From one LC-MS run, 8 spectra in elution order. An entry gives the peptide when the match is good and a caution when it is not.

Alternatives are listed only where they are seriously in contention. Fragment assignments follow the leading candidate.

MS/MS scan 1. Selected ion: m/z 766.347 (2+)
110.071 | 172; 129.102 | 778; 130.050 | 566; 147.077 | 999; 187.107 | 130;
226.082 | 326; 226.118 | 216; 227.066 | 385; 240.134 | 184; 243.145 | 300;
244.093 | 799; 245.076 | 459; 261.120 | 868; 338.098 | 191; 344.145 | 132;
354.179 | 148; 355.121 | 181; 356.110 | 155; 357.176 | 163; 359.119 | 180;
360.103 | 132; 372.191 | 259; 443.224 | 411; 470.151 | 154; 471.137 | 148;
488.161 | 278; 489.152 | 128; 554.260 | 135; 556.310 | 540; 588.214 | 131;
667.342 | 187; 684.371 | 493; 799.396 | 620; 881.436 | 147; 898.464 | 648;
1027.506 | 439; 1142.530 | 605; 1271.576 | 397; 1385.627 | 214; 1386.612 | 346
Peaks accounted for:
147.077,y1
261.120,y2
243.145,b2
372.191,b3
443.224,b4
556.310,b5
684.371,b6
799.396,b7
898.464,b8
1027.506,b9
1142.530,b10
1271.576,b11
1385.627,b12
130.050,y1-NH3
244.093,y2-NH3
488.161,y4-NH3
226.118,b2-NH3
354.179,b3-H2O
667.342,b6-NH3
881.436,b8-NH3
227.066,int(ED-H2O)
245.076,int(ED)
344.145,int(DVE)
357.176,int(LQD)
359.119,int(DEN)
Best match: NKEALQDVEDENQ
Probability: 0.99
Competing matches: none
Order taken from the database: N1-K2

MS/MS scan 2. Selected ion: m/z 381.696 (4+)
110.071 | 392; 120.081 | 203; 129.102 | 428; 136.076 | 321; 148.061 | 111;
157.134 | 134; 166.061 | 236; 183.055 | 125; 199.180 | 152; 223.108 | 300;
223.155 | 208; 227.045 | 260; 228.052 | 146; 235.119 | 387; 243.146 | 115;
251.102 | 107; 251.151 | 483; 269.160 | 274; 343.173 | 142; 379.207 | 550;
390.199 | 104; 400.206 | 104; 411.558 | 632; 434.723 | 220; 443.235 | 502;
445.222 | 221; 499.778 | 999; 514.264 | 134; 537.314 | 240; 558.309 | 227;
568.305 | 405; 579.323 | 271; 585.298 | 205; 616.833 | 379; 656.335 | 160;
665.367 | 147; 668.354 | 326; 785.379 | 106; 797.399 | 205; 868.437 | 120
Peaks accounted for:
537.314,y4
269.160,y4++
668.354,y5
797.399,y6
868.437,y7
434.723,y7++
343.173,b3
585.298,b5
656.335,b6
390.199,y6-H2O++
514.264,int(DRLE)
136.076,imm Y
Best match: ADRLEAAEMYRKA
Probability: 0.99
Competing matches: none
Order taken from the database: A1-R3, L4-E5, Y10-A13

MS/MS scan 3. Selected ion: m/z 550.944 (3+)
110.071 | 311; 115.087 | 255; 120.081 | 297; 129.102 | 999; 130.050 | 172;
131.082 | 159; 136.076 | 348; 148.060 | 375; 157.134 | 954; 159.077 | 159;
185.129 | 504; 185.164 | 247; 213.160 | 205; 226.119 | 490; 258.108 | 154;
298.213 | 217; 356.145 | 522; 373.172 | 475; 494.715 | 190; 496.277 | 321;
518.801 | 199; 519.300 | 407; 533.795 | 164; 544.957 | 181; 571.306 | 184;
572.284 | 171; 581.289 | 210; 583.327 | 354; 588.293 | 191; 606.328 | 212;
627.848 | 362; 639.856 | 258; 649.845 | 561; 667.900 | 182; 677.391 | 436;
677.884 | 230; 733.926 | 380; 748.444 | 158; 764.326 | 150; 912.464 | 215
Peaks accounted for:
148.060,y1
373.172,y3
129.102,b2++
130.050,y1-H2O
258.108,y2-H2O
356.145,y3-NH3
581.289,b10-H2O++
136.076,imm Y
Best match: KKNPMTNYTTVPQE
Probability: 0.60
Competing matches: none

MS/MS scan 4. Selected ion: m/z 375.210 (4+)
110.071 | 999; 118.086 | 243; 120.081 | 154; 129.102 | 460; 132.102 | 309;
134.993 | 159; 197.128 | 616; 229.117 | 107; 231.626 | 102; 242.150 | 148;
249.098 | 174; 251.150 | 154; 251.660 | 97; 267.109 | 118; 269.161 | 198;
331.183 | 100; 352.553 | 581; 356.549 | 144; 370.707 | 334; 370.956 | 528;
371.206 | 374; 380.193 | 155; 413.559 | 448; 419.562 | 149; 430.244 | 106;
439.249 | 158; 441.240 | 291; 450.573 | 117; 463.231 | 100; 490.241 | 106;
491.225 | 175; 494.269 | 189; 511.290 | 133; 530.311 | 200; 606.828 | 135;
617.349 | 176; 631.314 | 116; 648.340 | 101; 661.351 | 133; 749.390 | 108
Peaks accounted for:
132.102,y1
269.161,y2
511.290,y4
648.340,y5
749.390,y6
439.249,y7++
419.562,y10+++
242.150,b2
494.269,b8++
251.150,y2-H2O
430.244,y7-H2O++
490.241,b4-H2O
491.225,b4-NH3
606.828,b10-NH3++
370.707,parent-H2O++++
370.956,parent-NH3++++
249.098,int(EH-H2O)
267.109,int(EH)
380.193,int(LEH)
110.071,imm H
371.206,parent-NH3++++ iso1
Best match: QLEHIKTHELHL
Probability: 0.99
Competing matches: none
Order taken from the database: Q1-L2, E3-I5, E9-L10

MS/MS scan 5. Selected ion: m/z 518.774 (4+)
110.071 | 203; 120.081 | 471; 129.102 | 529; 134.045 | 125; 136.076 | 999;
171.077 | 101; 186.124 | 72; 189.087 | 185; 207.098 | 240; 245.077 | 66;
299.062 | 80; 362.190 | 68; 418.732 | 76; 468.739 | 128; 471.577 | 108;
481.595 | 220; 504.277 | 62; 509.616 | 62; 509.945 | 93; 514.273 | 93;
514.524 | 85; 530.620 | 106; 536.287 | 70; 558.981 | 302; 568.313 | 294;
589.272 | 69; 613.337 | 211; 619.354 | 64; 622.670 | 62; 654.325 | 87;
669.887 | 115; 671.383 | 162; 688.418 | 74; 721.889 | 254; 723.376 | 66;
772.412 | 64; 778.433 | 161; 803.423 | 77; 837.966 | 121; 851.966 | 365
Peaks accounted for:
207.098,y2
186.124,b5+++
671.383,b6
721.889,b13++
481.595,b13+++
778.433,b14++
851.966,b15++
568.313,b15+++
622.670,b16+++
189.087,y2-H2O
514.273,parent-H2O++++
245.077,int(ED)
120.081,imm F
136.076,imm Y
514.524,parent-H2O++++ iso1
Best match: RSKIADGSVKREDIFYTS
Probability: 0.90
Competing matches: none
Order taken from the database: R1-A5, G7-D13, T17-S18

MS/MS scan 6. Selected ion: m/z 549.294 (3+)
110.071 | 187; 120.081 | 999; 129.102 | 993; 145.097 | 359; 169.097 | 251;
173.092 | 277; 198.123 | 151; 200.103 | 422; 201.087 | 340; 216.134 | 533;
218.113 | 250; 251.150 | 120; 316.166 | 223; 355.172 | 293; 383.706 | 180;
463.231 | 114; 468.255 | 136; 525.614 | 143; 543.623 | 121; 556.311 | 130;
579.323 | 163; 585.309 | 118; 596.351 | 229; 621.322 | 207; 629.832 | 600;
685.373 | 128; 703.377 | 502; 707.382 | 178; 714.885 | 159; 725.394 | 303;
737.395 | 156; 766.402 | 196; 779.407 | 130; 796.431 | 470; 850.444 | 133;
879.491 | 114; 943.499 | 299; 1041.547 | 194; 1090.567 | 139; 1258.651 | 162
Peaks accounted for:
218.113,y2
355.172,y3
468.255,y4
596.351,y5
725.394,y6
796.431,y7
943.499,y8
1090.567,y9
1258.651,y11
629.832,y11++
737.395,y13++
525.614,y14+++
173.092,b2
556.311,b6
703.377,b7
850.444,b8
714.885,b13++
200.103,y2-H2O
201.087,y2-NH3
579.323,y5-NH3
707.382,y6-H2O
779.407,y7-NH3
621.322,y11-NH3++
685.373,b7-H2O
145.097,a2
543.623,parent-NH3+++
169.097,int(PA)
198.123,int(SK-H2O)
216.134,int(SK)
251.150,int(LH)
316.166,int(PAF)
463.231,int(PAFF)
110.071,imm H
120.081,imm F
Best match: ATSKPAFFAEKLHQA
Probability: 0.99
Competing matches: none
Order taken from the database: S3-K4, P5-A6, Q14-A15

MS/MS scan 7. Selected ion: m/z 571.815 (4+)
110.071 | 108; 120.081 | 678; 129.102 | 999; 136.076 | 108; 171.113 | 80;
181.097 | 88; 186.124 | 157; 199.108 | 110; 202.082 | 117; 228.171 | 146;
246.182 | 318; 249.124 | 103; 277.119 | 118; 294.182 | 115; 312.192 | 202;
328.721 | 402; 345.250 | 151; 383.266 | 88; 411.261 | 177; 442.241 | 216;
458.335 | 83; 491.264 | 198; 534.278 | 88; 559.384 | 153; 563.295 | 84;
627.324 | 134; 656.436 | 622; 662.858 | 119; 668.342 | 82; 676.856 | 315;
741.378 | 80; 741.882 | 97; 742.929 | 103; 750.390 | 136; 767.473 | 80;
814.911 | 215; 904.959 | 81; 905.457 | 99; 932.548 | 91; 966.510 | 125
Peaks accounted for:
246.182,y2
345.250,y3
458.335,y4
559.384,y5
656.436,y6
328.721,y6++
932.548,y8
202.082,b2
563.295,b10++
627.324,b12++
676.856,b13++
750.390,b14++
814.911,b15++
228.171,y2-H2O
767.473,y7-H2O
668.342,b13-NH3++
741.378,b14-H2O++
741.882,b14-NH3++
904.959,b17-H2O++
905.457,b17-NH3++
171.113,int(PT-CO)
181.097,int(PT-H2O)
186.124,int(GK)
199.108,int(PT)
249.124,int(FE-CO)
277.119,int(FE)
294.182,int(PTI-H2O)
312.192,int(PTI)
411.261,int(PTIV)
442.241,int(NKQA)
120.081,imm F
Best match: SNGKPRDNKQAGVFEPTIVKV
Probability: 0.99
Competing matches: none
Order taken from the database: S1-N2, G3-Q10, A11-G12, K20-V21

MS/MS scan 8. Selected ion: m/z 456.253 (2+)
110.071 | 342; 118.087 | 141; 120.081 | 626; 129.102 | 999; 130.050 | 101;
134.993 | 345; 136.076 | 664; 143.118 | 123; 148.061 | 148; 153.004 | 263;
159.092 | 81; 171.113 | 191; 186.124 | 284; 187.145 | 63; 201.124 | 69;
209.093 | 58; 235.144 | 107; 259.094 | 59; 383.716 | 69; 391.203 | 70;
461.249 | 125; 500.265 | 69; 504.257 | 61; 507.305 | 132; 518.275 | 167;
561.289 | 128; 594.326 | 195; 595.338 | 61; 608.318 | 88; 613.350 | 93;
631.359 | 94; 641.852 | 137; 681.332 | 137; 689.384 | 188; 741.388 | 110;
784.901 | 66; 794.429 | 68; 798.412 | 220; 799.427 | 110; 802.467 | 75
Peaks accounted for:
118.087,y1
594.326,y5
741.388,y6
798.412,y7
171.113,b2
631.359,b6
794.429,b7
391.203,y7-NH3++
613.350,b6-H2O
143.118,a2
461.249,int(FGKQ)
120.081,imm F
136.076,imm Y
Best match: LGFGKQYV
Probability: 0.99
Competing matches: none
Order taken from the database: G4-Q6
Looks chimeric with: NKLDHVVTIIKGKVEE (4+, m/z 456.27): y1 148.061, y5 561.289, b5 608.318, y6 689.384, y7 802.467

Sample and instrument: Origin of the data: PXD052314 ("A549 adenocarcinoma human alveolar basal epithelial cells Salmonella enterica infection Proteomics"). Species in the dataset: Escherichia coli and Homo sapiens. The study asks whether proteasome-derived peptides act as antimicrobial defense peptides and how proteasome composition changes during bacterial infection. A549 lung epithelial cells were infected with Salmonella enterica for 1 or 4 hours in triplicate and analysed by whole-cell shotgun proteomics, peptidomics of proteasome-derived peptides (MAPP) and proteasome pull-down proteomics. The analysis was done without digesting the sample with a protease. Note that the data were acquired on Orbitrap Exploris 480 with HCD fragmentation.